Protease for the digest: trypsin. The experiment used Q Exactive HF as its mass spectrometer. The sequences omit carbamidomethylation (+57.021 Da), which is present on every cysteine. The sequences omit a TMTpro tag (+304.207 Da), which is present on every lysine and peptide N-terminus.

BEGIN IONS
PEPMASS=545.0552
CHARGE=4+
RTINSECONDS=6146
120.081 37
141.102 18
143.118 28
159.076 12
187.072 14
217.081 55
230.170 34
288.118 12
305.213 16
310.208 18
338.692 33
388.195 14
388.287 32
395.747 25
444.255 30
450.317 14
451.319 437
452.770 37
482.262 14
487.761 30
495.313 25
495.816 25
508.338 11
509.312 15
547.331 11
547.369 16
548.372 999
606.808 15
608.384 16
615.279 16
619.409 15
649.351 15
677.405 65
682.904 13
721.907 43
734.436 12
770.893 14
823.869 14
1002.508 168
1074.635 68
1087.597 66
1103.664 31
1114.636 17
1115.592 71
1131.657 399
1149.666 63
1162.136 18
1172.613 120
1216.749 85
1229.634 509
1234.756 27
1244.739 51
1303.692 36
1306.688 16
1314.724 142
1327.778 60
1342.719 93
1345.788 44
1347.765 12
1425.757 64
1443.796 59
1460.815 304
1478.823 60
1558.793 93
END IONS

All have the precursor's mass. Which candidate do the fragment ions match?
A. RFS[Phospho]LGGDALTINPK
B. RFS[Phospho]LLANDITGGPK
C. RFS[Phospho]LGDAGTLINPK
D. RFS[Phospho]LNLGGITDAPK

Answer D: RFS[Phospho]LNLGGITDAPK.

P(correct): 99%
Assignments:
y(2)	548.37
b(8)	1229.63
y(1)	451.32
b(8)-H3PO4	1131.66
b(11)-H3PO4	1460.82
b(5)	1002.51
a(9)	1314.72
b(7)	1172.61
b(9)	1342.72
b(11)	1558.79
b(6)	1115.59
b(7)-H3PO4	1074.64
a(6)	1087.60
b(3)-H3PO4	677.41
b(10)-H2O	1425.76
int(TD)	217.08
b(9)-H3PO4	1244.74
b(10)-H3PO4	1345.79
b(5)-H3PO4++	452.77
imm(F)	120.08
b(4)-H3PO4++	395.75
y(3)++	310.21
b(2)	608.38
whole tag	305.21
y(3)	619.41
b(8)-NH3++	606.81
b(6)-H3PO4++	509.31
b(3)++	388.20
int(DA)	187.07
b(11)-H2O++	770.89
int(DA-CO)	159.08
y(4)	734.44
int(TDA)	288.12